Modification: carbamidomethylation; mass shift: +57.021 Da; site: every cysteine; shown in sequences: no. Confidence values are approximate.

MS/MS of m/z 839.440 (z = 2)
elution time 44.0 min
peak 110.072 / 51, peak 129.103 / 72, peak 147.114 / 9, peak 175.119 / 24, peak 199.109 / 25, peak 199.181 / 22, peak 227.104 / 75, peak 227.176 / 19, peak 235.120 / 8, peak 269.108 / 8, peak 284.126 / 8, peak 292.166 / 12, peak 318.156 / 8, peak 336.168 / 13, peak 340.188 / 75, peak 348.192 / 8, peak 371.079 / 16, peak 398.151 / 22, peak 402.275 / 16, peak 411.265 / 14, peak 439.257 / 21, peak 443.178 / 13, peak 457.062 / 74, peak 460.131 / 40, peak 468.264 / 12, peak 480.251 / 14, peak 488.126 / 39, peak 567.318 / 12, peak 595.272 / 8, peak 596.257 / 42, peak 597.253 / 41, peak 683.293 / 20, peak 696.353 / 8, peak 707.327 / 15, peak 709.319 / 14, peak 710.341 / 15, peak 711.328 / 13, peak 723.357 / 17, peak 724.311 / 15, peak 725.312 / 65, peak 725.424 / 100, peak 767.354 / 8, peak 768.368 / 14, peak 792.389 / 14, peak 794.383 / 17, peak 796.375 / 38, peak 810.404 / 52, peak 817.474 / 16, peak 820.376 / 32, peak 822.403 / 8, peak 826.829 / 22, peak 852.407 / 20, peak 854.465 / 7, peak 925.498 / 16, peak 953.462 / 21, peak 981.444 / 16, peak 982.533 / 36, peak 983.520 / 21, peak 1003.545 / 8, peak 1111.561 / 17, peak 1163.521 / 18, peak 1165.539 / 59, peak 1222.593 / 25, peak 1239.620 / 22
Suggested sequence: PELVQEGAEPPEGVVK, 99%
Elemental formula: C74H120N18O26
Monoisotopic mass: 1676.8621 Da
Share of listed intensity explained: 37%
Protein match: KN motif and ankyrin repeat domain-containing protein 4 (KANK4, Q5T7N3)
Residues: 225-240
Fragment assignments:
* 725.424 = y7+
* 340.188 = b3+
* 227.104 = b2+
* 129.103 = y1-H2O+
* 982.533 = y10+
* 199.109 = a2+
* 1222.593 = y12-NH3+
* 1239.620 = y12+
* 439.257 = b4+
* 953.462 = b9+
* 1111.561 = y11+
* 925.498 = y9+
* 402.275 = y4+
* 411.265 = a4+
* 480.251 = int. PPEGV
* 567.318 = b5+
* 147.114 = y1+
* 284.126 = int. PEG
* 696.353 = b6+
* 854.465 = y8+

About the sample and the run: Derived from Homo sapiens. Fragment ions were generated by HCD.